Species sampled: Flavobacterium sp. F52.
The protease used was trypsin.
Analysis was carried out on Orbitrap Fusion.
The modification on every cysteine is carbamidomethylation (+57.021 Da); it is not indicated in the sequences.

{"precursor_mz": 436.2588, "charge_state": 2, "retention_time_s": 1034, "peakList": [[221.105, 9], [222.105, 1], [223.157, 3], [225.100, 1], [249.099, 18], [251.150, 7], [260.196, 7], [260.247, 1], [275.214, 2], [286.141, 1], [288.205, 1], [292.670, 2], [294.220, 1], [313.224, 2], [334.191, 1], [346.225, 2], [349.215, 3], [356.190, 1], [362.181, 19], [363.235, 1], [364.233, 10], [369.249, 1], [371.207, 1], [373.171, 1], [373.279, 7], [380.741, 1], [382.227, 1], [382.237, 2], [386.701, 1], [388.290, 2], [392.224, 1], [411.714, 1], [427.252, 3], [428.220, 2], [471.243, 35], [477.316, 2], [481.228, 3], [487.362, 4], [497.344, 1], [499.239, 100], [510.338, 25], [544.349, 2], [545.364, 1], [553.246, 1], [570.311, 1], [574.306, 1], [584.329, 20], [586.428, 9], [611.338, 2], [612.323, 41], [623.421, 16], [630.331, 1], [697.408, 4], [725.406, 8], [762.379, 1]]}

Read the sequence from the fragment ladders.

The precursor, m/z 436.2588 with charge state 2+, has neutral mass 870.503 Da.

The y-ion series, read from the C-terminus, with a start of 19.018 (water plus a proton):
y2 260.196: +241.178 = a gap, perhaps K + L/I
y3 373.279: +113.083 = L/I
y4 510.338: +137.059 = H
y5 623.421: +113.083 = L/I
How far from the last y ion to MH+? 248.09 = a gap, perhaps M(+15.99) + T

b ions: N-terminus first, starting mass one proton (1.007):
b2 249.099: +248.092 = a gap, perhaps M(+15.99) + T
b3 362.181: +113.082 = L/I
b4 499.239: +137.058 = H
b5 612.323: +113.084 = L/I
b6 725.406: +113.083 = L/I
Last b ion to whole peptide (MH+, less water): 128.09 = K

That gives <248.092>LHLLK; these steps do not settle the rest. Mass does not tell L from I, so L stands for either.

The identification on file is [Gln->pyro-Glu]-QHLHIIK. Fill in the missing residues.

[Gln->pyro-Glu]-QH accounts for the 248.092 gap (calc. 248.091).
Calculated mass 870.508 Da; observed 870.503 Da.

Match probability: 0.99
Matched peaks:
- 221.11: a2
- 249.10: b2
- 251.15: HL internal
- 260.20: y2
- 362.18: b3
- 364.23: LHI internal
- 373.28: y3
- 380.74: y6(2+)
- 427.25: prec-H2O(2+)
- 471.24: a4
- 477.32: LHII internal
- 481.23: b4-H2O
- 499.24: b4
- 510.34: y4
- 584.33: a5
- 612.32: b5
- 623.42: y5
- 697.41: a6
- 725.41: b6